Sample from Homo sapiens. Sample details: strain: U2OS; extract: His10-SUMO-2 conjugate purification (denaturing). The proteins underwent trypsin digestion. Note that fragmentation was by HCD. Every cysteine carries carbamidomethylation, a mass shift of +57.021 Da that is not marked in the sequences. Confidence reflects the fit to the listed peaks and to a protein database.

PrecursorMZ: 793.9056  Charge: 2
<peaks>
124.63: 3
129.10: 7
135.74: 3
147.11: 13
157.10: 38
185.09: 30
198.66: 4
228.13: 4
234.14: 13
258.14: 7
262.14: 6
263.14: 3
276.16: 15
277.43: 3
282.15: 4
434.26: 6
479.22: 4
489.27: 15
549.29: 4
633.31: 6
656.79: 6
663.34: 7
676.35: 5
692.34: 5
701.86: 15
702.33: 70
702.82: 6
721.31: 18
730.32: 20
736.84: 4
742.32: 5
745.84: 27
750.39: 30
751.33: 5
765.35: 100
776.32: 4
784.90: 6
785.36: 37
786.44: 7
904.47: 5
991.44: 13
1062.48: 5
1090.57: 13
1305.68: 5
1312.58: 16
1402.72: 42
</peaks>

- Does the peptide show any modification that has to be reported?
  The answer is no.

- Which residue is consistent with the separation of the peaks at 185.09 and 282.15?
  They sit 97.06 apart, and that matches proline (P) (residue mass 97.05).

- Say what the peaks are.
  129.10 y1-H2O+ | 147.11 y1+ | 157.10 a2+ | 185.09 b2+ | 234.14 y2+ | 282.15 b3+ | 434.26 y4+ | 479.22 b5-H2O+ | 549.29 y5+ | 663.34 y6+ | 701.86 y13++ | 750.39 y14++ | 784.90 precursor-H2O++ | 904.47 y8+ | 1090.57 y10+ | 1305.68 y12+ | 1402.72 y13+

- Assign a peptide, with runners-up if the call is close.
  SPPSQSVQLNDSLSK
Certainty: 0.99

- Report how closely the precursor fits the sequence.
  The calculated m/z is 793.9047, so the error is +1.2 ppm.

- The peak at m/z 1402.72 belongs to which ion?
  The peak at m/z 1402.72 is assigned to y13+, which represents the last 13 residues (PSQSVQLNDSLSK), charge 1+.

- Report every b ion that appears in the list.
  b2 and b3.